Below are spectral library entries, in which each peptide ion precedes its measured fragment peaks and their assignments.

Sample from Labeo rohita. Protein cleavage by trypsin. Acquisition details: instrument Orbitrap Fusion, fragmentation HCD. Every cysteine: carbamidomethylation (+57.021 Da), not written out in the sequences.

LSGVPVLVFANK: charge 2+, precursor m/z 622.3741
* 102.0543	72
* 115.0855	71
* 120.0797	382 immonium F
* 127.0859	221
* 129.1010	343 y1-18
* 136.0744	271
* 143.1166	76
* 147.1112	147 y1
* 159.0905	72
* 169.1318	109 VP-28 internal
* 173.1276	126 a2
* 173.4729	1000
* 175.1176	101
* 187.1058	88
* 197.1263	70 VP internal
* 199.1772	67
* 201.1218	222 b2
* 221.1250	79
* 233.1631	177
* 240.1327	475 b3-18
* 242.0787	77
* 242.1467	76
* 244.0910	88
* 246.1814	73
* 258.1424	236 b3
* 260.1942	73
* 261.1551	73 y2
* 310.2111	97 PVL internal
* 329.2160	322 a4
* 357.2129	104 b4
* 444.2690	93 y8^2
* 479.2569	172 y4
* 656.3713	99
* 691.4072	115 y6
* 774.4560	114
* 801.4014	79
* 873.4370	88
* 887.5256	747 y8
* 943.4952	119
* 1002.5037	105
Reliability: 99%